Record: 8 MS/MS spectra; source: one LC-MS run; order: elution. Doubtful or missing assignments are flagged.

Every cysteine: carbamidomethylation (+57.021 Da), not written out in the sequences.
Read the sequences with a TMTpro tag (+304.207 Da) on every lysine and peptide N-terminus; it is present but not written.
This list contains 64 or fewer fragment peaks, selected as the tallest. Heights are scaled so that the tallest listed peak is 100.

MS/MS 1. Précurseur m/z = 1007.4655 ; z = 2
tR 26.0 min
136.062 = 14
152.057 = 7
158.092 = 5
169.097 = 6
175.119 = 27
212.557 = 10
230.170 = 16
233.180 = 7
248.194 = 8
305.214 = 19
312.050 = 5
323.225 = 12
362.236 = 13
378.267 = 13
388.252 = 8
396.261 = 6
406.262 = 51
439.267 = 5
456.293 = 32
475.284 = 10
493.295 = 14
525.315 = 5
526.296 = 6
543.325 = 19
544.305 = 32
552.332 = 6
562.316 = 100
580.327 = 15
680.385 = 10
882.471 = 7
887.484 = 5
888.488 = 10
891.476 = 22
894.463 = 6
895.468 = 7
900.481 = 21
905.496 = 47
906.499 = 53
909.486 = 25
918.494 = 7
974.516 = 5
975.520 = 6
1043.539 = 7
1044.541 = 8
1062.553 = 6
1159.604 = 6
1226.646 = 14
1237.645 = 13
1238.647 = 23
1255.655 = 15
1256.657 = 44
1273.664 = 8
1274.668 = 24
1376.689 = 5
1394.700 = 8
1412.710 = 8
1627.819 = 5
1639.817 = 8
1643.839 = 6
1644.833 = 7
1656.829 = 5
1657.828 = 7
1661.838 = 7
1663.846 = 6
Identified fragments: 158.092 y1-NH3, 175.119 y1, 305.214 whole tag, 378.267 a1, 406.262 b1, 439.267 y4-NH3, 456.293 y4, 475.284 b2-H2O, 493.295 b2, 525.315 y5-H2O, 526.296 y5-NH3, 543.325 y5, 562.316 b3-H3PO4, 680.385 y6, 887.484 y8-H2O, 888.488 y8-H2O isotope, 905.496 y8, 906.499 y8 isotope, 974.516 y9-H3PO4, 975.520 y9-H3PO4 isotope, 1255.655 y12-H3PO4, 1256.657 y12-H3PO4 isotope
Sequences that fit:
* TSS[+79.9663]PPSS[+79.9663]PQHSPALR selected as M+1 (60%)
* TSSPPS[+79.9663]S[+79.9663]PQHSPALR selected as M+1 (35%)
Too few site-determining ions to place the modification firmly.
Precursor neutral mass: 2012.916 Da (M+1 peak)

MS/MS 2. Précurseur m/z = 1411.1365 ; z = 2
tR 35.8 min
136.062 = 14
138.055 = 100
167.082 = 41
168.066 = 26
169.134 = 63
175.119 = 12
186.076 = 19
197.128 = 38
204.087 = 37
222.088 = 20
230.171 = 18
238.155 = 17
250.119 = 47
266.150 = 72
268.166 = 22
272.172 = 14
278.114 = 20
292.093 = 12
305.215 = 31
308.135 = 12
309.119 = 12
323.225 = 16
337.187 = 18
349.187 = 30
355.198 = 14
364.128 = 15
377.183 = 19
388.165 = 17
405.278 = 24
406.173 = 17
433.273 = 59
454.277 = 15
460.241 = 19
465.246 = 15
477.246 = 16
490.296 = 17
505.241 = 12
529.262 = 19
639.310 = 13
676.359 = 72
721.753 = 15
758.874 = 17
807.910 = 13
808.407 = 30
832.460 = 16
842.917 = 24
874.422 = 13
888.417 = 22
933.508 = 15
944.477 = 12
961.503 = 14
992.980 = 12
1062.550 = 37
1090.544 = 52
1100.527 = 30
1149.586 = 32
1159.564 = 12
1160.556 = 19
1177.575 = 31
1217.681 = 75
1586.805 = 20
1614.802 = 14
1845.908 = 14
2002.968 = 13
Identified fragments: 268.166 int(PVA), 305.215 whole tag, 355.198 int(PVAS), 364.128 int(S[+79.9663]PV), 388.165 int(CVQ), 405.278 a1, 433.273 b1, 460.241 y5, 490.296 b2, 529.262 y6-H3PO4, 676.359 b4, 832.460 b5, 933.508 a6, 944.477 b6-NH3, 961.503 b6, 1062.550 a7, 1090.544 b7, 1149.586 a8, 1159.564 b8-H2O, 1160.556 b8-NH3, 1177.575 b8, 1614.802 b13-CH4SO
Sequences that fit:
* QGADREESPM[+15.9949]TGVCVQQS[+79.9663]PVASS selected as M+1 (80%)
Precursor neutral mass: 2820.258 Da (M+1 peak)

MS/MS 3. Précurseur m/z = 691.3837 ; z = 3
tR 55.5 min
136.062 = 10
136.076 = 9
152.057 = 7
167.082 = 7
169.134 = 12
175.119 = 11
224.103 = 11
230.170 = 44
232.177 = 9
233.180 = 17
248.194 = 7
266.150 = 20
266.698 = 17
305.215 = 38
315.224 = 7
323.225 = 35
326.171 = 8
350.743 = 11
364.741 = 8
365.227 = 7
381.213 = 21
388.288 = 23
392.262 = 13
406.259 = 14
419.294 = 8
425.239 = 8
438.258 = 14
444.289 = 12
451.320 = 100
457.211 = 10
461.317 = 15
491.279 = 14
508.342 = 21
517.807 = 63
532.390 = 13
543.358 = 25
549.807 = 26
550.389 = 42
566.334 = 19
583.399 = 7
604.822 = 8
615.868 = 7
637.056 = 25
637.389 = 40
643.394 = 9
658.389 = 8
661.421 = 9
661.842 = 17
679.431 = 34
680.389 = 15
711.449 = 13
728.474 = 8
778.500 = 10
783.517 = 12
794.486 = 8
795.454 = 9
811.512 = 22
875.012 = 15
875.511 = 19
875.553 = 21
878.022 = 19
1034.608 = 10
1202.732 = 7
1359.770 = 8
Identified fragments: 305.215 whole tag, 326.171 int(PVE), 364.741 b4++, 425.239 int(PVEV), 438.258 b5++, 451.320 y1, 461.317 b1, 532.390 a2, 543.358 b2-NH3, 549.807 b8-H3PO4++, 550.389 y2, 658.389 prec-H3PO4+++, 661.421 y3-H2O, 679.431 y3, 711.449 b4-NH3, 728.474 b4, 778.500 y4, 811.512 b5-CH4SO, 875.511 b5, 875.553 y5
Sequences that fit:
* RVPAM[+15.9949]PGS[+79.9663]PVEVK selected as M+1 (99%)
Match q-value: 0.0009; Precursor neutral mass: 2071.129 Da (M+1 peak)

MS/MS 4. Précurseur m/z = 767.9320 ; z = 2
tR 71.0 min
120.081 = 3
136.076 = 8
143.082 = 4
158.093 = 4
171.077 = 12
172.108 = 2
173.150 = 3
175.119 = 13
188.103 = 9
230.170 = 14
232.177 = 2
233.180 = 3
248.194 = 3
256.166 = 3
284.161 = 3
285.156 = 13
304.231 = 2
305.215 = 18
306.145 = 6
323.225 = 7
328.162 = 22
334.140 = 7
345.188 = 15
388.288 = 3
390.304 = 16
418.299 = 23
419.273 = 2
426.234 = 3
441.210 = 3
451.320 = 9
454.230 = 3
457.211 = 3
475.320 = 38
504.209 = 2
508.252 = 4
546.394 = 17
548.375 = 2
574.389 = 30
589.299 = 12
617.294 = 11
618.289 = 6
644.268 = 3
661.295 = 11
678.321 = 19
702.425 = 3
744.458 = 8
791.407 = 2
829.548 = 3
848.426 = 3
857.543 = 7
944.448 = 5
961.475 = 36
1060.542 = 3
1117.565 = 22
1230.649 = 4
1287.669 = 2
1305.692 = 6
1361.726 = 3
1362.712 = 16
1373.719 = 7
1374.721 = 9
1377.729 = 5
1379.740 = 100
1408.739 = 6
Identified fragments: 136.076 imm Y, 143.082 int(P[+15.9949]G-CO), 158.093 y1-NH3, 171.077 int(P[+15.9949]G), 175.119 y1, 284.161 int(P[+15.9949]GL), 305.215 whole tag, 328.162 y3-NH3, 334.140 int(P[+15.9949]GY), 345.188 y3, 390.304 a1, 418.299 b1, 454.230 int(P[+15.9949]GLP[+15.9949]G), 475.320 b2, 504.209 int(P[+15.9949]GYP[+15.9949]G), 508.252 y4, 546.394 a3, 574.389 b3, 617.294 int(P[+15.9949]GLP[+15.9949]GY), 661.295 y6-NH3, 678.321 y6, 744.458 b5, 791.407 y7, 829.548 a6, 848.426 y8, 857.543 b6, 944.448 y9-NH3, 961.475 y9, 1060.542 y10, 1117.565 y11
Sequences that fit:
* LGVP[+15.9949]GLP[+15.9949]GYP[+15.9949]GR (75%)
Precursor neutral mass: 1533.849 Da

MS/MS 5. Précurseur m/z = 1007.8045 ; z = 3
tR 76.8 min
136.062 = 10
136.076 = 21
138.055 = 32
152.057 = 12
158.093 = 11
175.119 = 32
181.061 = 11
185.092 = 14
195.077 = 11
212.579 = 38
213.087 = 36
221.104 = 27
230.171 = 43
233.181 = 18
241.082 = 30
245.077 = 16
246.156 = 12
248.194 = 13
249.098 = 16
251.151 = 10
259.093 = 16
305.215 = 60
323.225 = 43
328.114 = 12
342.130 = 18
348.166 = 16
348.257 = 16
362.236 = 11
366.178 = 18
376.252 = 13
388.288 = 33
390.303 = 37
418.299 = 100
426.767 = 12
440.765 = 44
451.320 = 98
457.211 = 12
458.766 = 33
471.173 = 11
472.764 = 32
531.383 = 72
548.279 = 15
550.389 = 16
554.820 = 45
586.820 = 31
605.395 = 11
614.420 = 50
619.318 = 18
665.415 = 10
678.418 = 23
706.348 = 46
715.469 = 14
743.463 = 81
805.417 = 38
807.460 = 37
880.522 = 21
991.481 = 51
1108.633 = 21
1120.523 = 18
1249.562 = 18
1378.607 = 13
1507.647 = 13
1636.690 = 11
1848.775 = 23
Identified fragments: 158.093 y1-NH3, 175.119 y1, 246.156 y2, 305.215 whole tag, 328.114 int(DPD), 342.130 int(PDE), 366.178 int(HLD), 390.303 a1, 418.299 b1, 471.173 int(PDEE), 472.764 b5++, 531.383 b2, 548.279 y5, 586.820 b7++, 614.420 b3-CH4SO, 619.318 y6, 678.418 b3, 706.348 y7, 743.463 b4-CH4SO, 805.417 y8, 807.460 b4, 880.522 b5-CH4SO, 991.481 y10, 1108.633 b7-CH4SO, 1120.523 y11, 1249.562 y12, 1378.607 y13, 1507.647 y14, 1636.690 y15, 1848.775 y17
Sequences that fit:
* LLM[+15.9949]EHLDPDEEEEEGEVSASTNAR selected as M+1 (99%)
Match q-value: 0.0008; Precursor neutral mass: 3020.392 Da (M+1 peak)

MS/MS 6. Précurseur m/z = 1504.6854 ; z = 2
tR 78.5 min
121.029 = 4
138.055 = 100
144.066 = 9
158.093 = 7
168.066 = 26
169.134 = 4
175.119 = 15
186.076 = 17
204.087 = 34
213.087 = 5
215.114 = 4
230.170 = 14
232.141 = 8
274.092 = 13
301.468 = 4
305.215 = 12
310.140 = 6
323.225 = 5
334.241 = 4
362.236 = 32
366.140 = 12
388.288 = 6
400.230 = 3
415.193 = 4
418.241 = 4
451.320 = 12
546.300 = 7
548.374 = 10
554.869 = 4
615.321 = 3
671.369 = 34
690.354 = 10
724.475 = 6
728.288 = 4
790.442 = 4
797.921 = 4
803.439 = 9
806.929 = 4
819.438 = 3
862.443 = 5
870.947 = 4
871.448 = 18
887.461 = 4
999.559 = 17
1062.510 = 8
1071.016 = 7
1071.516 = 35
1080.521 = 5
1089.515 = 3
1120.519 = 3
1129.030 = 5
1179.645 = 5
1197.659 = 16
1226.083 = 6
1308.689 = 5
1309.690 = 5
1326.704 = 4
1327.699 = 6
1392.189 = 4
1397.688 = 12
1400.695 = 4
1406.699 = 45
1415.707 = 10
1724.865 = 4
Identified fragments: 158.093 y1-NH3, 175.119 y1, 215.114 y2-NH3, 232.141 y2, 305.215 whole tag, 310.140 int(PPD), 334.241 a1, 362.236 b1, 400.230 y4-H2O, 415.193 int(EER), 418.241 y4, 546.300 y6, 615.321 y7-H2O, 671.369 b4, 690.354 y8, 797.921 y16-NH3++, 803.439 y9, 862.443 y17-NH3++, 870.947 y17++, 871.448 y17++ isotope, 887.461 b6-H3PO4, 999.559 y11, 1179.645 y13-H2O, 1197.659 y13, 1308.689 y14-H2O, 1309.690 y14-H2O isotope, 1326.704 y14, 1327.699 y14 isotope
Sequences that fit:
* GPPDFS[+79.9663]S[+79.9663]DEEREPTPVLGSGASVGR selected as M+1 (80%)
Precursor neutral mass: 3007.356 Da (M+1 peak)

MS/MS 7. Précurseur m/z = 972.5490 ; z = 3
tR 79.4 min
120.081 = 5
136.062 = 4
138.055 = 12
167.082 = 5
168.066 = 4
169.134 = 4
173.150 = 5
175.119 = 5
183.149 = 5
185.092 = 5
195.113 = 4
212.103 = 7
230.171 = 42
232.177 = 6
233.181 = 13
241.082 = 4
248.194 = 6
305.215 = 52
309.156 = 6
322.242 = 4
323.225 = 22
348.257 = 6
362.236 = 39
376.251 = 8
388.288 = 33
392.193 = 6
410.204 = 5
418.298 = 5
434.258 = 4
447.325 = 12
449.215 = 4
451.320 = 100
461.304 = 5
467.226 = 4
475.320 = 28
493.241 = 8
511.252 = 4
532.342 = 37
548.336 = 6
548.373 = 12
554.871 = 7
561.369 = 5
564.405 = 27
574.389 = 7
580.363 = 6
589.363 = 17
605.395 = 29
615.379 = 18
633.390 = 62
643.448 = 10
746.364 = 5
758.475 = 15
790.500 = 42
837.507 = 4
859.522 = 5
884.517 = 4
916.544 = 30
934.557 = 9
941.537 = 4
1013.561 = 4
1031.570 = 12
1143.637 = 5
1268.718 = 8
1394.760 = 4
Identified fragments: 195.113 int(PP), 212.103 int(PN), 305.215 whole tag, 309.156 int(PPN), 362.236 b1, 410.204 int(TPPN), 447.325 a2, 451.320 y1, 475.320 b2, 511.252 int(PPNTT), 532.342 b3, 548.336 int(KN[+0.9840]), 564.405 y2, 605.395 a4, 615.379 b4-H2O, 633.390 b4, 643.448 int(PIK), 758.475 int(PIKN[+0.9840]), 790.500 y4, 837.507 y10-H3PO4++, 859.522 y5-H3PO4, 916.544 y6-H3PO4, 941.537 b7, 1031.570 y7-H3PO4, 1143.637 b9
Sequences that fit:
* GIGTPPNTTPIKN[+0.9840]GS[+79.9663]PEIK selected as M+1 (85%)
Precursor neutral mass: 2914.625 Da (M+1 peak)

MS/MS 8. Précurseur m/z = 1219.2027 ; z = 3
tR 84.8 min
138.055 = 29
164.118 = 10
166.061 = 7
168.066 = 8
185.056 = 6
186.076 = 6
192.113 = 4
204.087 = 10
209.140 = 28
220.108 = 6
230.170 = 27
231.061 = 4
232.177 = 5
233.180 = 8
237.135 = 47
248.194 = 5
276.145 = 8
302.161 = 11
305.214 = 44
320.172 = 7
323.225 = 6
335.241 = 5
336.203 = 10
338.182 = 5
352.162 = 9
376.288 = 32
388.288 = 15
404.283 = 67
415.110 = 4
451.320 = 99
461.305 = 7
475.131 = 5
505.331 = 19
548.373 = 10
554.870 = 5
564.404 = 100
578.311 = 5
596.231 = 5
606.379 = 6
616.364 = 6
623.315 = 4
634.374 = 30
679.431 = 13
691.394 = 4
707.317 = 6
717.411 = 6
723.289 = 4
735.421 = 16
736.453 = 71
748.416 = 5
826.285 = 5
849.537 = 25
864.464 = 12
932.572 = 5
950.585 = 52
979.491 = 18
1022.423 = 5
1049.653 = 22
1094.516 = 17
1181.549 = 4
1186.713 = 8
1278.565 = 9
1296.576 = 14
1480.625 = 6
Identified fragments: 209.140 int(VH-CO), 231.061 int(DD), 237.135 int(VH), 305.214 whole tag, 320.172 int(HVT-H2O), 336.203 int(VHV), 338.182 int(HVT), 352.162 int(DVH), 376.288 a1, 404.283 b1, 451.320 y1, 475.131 int(DDDE), 505.331 b2, 564.404 y2, 606.379 a3, 616.364 b3-H2O, 634.374 b3, 679.431 y3, 717.411 b4-H2O, 735.421 b4, 736.453 y4, 849.537 y5, 864.464 b5, 932.572 y6-H2O, 950.585 y6, 979.491 b6, 1049.653 y7, 1094.516 b7, 1181.549 b8, 1186.713 y8, 1278.565 b9-H2O, 1296.576 b9, 1480.625 b11-H3PO4
Sequences that fit:
* VTETEDDSDS[+79.9663]DSDDDEDDVHVTIGDIK selected as M+1 (50%)
* VTETEDDSDSDS[+79.9663]DDDEDDVHVTIGDIK selected as M+1 (45%)
Too few site-determining ions to place the modification firmly.
Precursor neutral mass: 3654.586 Da (M+1 peak)

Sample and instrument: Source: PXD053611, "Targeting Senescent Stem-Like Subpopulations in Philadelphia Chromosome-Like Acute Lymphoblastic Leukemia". Sample: Mus musculus. Recorded for this sample: run type: fraction series; material: leukemia cells from xenograft; health: CRLF2-rearranged Ph-like B-cell acute lymphoblastic leukemia; treatment: ruxolitinib in vivo; extract: TiO2 phosphopeptide enrichment; mixed channels: ruxolitinib 0, 3, 7, 28, 56 days in two xenograft models; fraction: 19. Enzyme used for proteolysis: trypsin. Setup: Q Exactive HF, HCD.